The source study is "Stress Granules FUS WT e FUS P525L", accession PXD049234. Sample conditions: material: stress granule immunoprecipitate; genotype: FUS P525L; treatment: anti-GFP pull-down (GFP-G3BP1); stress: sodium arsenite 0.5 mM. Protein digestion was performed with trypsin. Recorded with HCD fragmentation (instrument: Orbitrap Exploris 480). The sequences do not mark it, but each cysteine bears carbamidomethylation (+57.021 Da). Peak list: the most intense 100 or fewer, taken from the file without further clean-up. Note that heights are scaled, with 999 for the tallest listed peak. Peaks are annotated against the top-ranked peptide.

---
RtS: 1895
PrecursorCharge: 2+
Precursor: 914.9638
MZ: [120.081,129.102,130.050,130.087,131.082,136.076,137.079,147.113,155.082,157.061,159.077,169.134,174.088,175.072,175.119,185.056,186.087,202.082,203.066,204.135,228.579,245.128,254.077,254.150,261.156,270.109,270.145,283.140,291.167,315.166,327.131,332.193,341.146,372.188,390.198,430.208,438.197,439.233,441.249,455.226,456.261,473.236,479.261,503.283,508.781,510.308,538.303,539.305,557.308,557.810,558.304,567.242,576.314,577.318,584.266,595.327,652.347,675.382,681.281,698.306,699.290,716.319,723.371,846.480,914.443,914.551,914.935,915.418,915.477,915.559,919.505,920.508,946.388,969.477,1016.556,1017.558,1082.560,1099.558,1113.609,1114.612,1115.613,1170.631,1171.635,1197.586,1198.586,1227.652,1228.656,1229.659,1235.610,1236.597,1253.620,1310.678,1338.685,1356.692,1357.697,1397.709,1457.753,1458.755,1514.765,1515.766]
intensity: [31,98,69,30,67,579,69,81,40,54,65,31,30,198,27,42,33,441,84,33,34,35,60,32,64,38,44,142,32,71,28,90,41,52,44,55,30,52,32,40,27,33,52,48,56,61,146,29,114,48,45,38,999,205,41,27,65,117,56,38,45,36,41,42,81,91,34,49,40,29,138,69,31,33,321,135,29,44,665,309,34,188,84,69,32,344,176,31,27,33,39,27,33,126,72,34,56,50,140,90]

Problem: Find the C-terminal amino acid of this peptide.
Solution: The residue is lysine (K).

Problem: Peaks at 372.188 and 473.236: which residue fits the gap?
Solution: The observed gap, 101.048, agrees with the residue mass of threonine (T), 101.048.

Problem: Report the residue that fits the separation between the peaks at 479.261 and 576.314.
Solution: That is a gap of 97.053, so it matches proline (P) (residue mass 97.053).

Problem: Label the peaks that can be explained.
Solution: y1 +K = 147.11 | y3 +GQ = 332.19 | y4 +F = 479.26 | y5 +P = 576.31 | y6 +V = 675.38 | y8 +PF = 919.51 | y9 +P = 1016.56 | y9++ = 508.78 | y10 +P = 1113.61 | y10++ = 557.31 | y11 +G = 1170.63 | y12 +G = 1227.65 | y13 +E = 1356.69 | y14 +T = 1457.75 | y15 +G = 1514.77 | b2 +SN = 202.08 | b3 +I = 315.17 | b4 +G = 372.19 | b5 +T = 473.24 | b8 +EGG = 716.32 | b13 = 1253.62 | y1-H2O = 129.10 | y1-NH3 = 130.09 | y13-H2O = 1338.69 | b2-NH3 = 185.06 | b5-H2O = 455.23 | b6-H2O = 584.27 | b8-H2O = 698.31 | b8-NH3 = 699.29 | b13-H2O = 1235.61 | b13-NH3 = 1236.60 | a2 = 174.09 | internal-GT-CO = 131.08 | internal-GP = 155.08 | internal-GT = 159.08 | internal-GQ = 186.09 | internal-PF = 245.13 | internal-EGGP = 341.15 | internal-PFGQ = 430.21 | internal-PPPF = 439.23 | internal-PPFV = 441.25 | internal-PPPFV = 538.30 | F immonium = 120.08 | internal-PPPFV isotope = 539.31 | y10++ isotope = 557.81 | y5 isotope = 577.32 | y8 isotope = 920.51 | y9 isotope = 1017.56 | y10 isotope = 1114.61 | y10 2nd isotope = 1115.61 | y11 isotope = 1171.64 | y12 isotope = 1228.66 | y12 2nd isotope = 1229.66 | y13 isotope = 1357.70 | y14 isotope = 1458.76 | y15 isotope = 1515.77

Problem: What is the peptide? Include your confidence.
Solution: {"SNIGTEGGPPPFVPFGQK": "firm"}

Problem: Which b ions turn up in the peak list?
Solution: b2, b3, b4, b5, b8 and b13.